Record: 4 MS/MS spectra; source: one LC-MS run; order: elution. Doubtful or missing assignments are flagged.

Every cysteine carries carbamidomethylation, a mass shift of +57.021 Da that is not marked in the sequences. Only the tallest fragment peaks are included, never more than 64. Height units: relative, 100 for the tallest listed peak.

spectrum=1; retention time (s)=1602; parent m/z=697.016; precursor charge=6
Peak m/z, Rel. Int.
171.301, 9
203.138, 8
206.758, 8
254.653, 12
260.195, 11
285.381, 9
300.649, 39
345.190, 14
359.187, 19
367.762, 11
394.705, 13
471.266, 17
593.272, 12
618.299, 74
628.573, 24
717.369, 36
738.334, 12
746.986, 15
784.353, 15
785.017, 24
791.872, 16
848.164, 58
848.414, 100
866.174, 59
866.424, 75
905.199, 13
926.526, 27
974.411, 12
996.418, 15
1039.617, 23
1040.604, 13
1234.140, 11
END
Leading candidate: RVAGSM[Oxidation]VASGDM[Oxidation]AHATHPNYPERHEPGHLIEVNAGPVLK 60%
Labelled peaks: b6+ 618.299; b6-H2O++ 300.649; b7+ 717.369; y9+ 926.526; y10+ 1039.617; b7++ 359.187; b5+ 471.266; b8++ 394.705; y2+ 260.195

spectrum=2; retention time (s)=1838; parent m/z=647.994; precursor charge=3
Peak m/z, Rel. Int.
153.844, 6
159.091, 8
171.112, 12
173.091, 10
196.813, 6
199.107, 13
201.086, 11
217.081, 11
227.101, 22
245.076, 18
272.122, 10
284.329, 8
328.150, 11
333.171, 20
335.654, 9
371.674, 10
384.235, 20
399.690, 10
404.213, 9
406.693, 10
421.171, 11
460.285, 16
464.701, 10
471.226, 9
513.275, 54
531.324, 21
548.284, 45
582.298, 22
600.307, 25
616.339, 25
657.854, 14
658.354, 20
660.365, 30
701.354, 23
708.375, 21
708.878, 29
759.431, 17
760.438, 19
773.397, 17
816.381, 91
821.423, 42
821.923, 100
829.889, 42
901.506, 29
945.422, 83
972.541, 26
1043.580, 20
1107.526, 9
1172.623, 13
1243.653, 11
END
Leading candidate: VAITAQNHGFALEGEAGEK 75%
Labelled peaks: y16++ 829.889; b2+ 171.112; y11+ 1107.526; y4+ 404.213
Further peaks fit a co-eluting peptide: RGVAESTDEPETAAEAAAAVEAGGKAK/4 at m/z 647.32, with b4+ 384.235; y5+ 460.285; b5+ 513.275; y6+ 531.324; b6+ 600.307; y7+ 660.365; b7+ 701.354; y8+ 759.431; b8+ 816.381; y10+ 901.506; b9+ 945.422; y11+ 972.541; y12+ 1043.580; y13+ 1172.623; y14+ 1243.653

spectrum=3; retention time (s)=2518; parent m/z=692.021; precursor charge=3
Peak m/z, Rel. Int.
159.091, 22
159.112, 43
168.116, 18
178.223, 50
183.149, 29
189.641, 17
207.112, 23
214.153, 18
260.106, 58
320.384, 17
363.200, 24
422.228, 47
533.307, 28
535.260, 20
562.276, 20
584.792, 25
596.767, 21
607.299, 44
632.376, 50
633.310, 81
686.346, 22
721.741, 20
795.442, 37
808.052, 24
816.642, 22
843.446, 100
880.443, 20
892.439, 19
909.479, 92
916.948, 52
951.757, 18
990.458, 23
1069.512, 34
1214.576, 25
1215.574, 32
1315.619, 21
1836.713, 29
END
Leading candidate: QLLSGRDFAGADPIAQQMR 60%
Labelled peaks: y7+ 843.446; y5+ 633.310; y17++ 916.948; y7++ 422.228; b12-H2O++ 607.299; y10-NH3+ 1069.512; b12-NH3+ isotope 1215.574; b12-NH3+ 1214.576; precursor-NH3+++ 686.346; y4+ 562.276; y10-NH3++ 535.260; a2+ 214.153

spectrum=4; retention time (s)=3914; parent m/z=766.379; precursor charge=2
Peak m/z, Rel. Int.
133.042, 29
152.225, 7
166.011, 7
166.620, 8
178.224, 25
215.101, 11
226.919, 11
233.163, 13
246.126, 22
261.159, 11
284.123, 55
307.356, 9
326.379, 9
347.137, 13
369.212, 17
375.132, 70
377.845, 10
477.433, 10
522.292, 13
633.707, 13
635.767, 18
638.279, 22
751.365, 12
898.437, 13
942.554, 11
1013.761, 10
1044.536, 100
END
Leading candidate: VDCLPYYVDLFK 80%
Labelled peaks: y8+ 1044.536; b3+ 375.132; C(cam) immonium 133.042; int PYYVD 638.279; a3+ 347.137; y4+ 522.292; int PYYVDL 751.365; b2+ 215.101

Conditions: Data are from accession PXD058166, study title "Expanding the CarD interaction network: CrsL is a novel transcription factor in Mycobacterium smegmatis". Sample origin: Mycolicibacterium smegmatis. Recorded for this sample: material: cells; genotype: ApeB-FLAG; treatment: anhydrotetracycline induction; dose: 10 ng/mL anhydrotetracycline; time: stationary phase (24 h); medium: Middlebrook 7H9 with 0.2% glycerol and 0.05% Tween 80; extract: anti-FLAG immunoprecipitation eluate. Protein cleavage by trypsin. Spectra were recorded on Orbitrap Fusion Lumos using HCD fragmentation.